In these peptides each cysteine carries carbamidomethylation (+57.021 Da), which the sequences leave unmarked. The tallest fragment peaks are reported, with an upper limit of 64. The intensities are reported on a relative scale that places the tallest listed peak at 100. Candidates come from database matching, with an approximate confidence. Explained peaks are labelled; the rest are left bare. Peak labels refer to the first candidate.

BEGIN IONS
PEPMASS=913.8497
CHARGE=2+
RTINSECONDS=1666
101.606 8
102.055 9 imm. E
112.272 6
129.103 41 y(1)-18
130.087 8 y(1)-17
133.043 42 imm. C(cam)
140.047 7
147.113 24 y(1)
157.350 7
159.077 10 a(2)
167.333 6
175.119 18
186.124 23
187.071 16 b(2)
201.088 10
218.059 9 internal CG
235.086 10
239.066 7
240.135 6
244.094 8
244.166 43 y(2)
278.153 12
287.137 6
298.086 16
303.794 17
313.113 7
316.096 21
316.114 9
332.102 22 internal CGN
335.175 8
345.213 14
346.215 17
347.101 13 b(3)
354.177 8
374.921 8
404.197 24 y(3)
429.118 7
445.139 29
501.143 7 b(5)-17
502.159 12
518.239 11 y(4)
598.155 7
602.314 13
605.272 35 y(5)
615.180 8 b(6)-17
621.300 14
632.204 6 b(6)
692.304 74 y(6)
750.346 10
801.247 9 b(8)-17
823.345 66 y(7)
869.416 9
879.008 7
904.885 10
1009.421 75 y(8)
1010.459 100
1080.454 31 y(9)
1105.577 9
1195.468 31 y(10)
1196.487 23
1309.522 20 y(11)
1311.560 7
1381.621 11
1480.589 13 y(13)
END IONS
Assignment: GECGNNN[Deamidated]AWMSSNCPK
P(correct): 98%
Close rivals: none
Mods: deamidation on N7 | Monoisotopic mass: 1825.6818 Da | Precursor error: +1.7 ppm | Share of listed intensity explained: 55% | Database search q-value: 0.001 | Precursor neutral mass: 1825.685 Da

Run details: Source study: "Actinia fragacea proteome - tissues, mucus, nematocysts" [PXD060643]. The biological material was derived from Actinia fragacea. Protein digestion was performed with trypsin. MS/MS on Q Exactive HF, fragmentation by HCD.